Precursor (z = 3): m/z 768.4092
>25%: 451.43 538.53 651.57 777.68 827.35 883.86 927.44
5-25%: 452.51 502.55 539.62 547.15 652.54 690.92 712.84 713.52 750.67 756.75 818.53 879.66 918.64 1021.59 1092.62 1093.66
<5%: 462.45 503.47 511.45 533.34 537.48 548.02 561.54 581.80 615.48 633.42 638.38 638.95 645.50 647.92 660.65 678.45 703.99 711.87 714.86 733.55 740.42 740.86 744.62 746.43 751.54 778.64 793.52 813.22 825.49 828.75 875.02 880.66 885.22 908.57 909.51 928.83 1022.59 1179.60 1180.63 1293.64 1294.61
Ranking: {"(+304.21)-MEIDDLASNMEVISK(+304.21)": "very high, 99%"}
Mods: a TMTpro tag on the N-terminus and a TMTpro tag on K15
Molecular formula: C86[13C]14H169N19[15N]4O33S2
Precursor mass error: +0.5 ppm
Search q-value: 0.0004
Order taken from the database: M1-D4
Fragment matches: 827.35 b12^2+, 883.86 b13^2+, 927.44 b14^2+, 538.53 y2, 451.43 y1, 651.57 y3, 777.68 b11^2+, 712.84 b10^2+, 750.67 y4, 1092.62 b7, 539.62 y2 isotope, 547.15 b7^2+, 652.54 y3 isotope, 1093.66 b7 isotope, 1021.59 b6, 452.51 y1 isotope, 879.66 y5, 751.54 y4 isotope, 1022.59 b6 isotope, 1179.60 b8, 638.38 b9-18^2+, 908.57 b5, 1293.64 b9, 537.48 a2, 793.52 b4, 1180.63 b8 isotope, 880.66 y5 isotope, 1294.61 b9 isotope

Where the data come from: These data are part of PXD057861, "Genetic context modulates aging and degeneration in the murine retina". Source organism: Mus musculus. Sample details: material: retina; mixed conditions: nine mouse strains at 4, 12 and 18 months, both sexes, plus pooled carrier channel. The protein sample was treated with trypsin for digestion. The instrument in this experiment was Orbitrap Eclipse; ions were fragmented by CID. Fragment tolerance: 0.5 m/z.